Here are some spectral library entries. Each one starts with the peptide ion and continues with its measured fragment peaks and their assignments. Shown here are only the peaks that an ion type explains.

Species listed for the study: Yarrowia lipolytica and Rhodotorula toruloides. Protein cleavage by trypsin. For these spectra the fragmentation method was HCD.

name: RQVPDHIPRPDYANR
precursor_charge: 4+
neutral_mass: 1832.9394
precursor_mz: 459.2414
mass: [110.0701,175.1179,213.0871,254.1592,285.1660,356.2377,358.1830,360.1989,367.1899,384.2332,413.5506,423.7336,437.9021,454.7383,454.9864,466.2388,484.2457,486.2401,494.7508,523.2620,551.2938,596.3148,619.8218,677.3396,715.3655,725.8617,733.3738,735.3415]
abundance: [19,5,2,4,3,4,4,2,26,6,6,2,3,14,10,6,4,4,100,8,25,30,13,6,4,6,13,6]
ann: ["imm(H)","y(1)","int. PD","int. PR","b(2)","a(3)","b(6)-H2O^2","y(3)","b(6)^2","b(3)","y(10)^3","b(7)^2","b(11)^3","parent-H2O^4","parent-NH3^4","int. PRPD","y(12)^3","y(8)-NH3^2","y(8)^2","y(4)","y(9)^2","b(5)","y(10)^2","y(11)^2","b(6)-H2O","y(12)^2","b(6)","y(6)"]
Match confidence: 0.99

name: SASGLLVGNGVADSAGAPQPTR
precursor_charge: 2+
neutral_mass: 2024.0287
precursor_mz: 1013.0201
mass: [258.1440,285.1199,303.1304,373.2189,388.2168,398.2034,416.2135,501.3013,511.2874,529.2966,598.3313,600.3740,610.3539,628.3666,667.3752,669.3672,726.3906,748.8817,797.4280,805.4133,856.4547,884.4567,999.4810,1004.0120,1070.5204,1169.5841,1226.6083,1340.6521,1380.6409,1397.6736,1479.7195,1496.7432,1609.8278]
abundance: [3,3,3,13,5,19,12,6,15,15,31,3,6,8,4,3,14,3,6,2,4,17,14,7,38,5,26,18,7,100,3,39,12]
ann: ["int. SGL","b(4)-H2O","b(4)","y(3)","a(5)","b(5)-H2O","b(5)","a(6)","b(6)-H2O","b(6)","y(5)","a(7)","b(7)-H2O","b(7)","b(8)-H2O","y(6)","y(7)","y(16)^2","y(8)","y(17)^2","b(10)","y(9)","y(10)","parent-H2O^2","y(11)","y(12)","y(13)","y(14)","y(15)-NH3","y(15)","y(16)-NH3","y(16)","y(17)"]
Match confidence: 0.99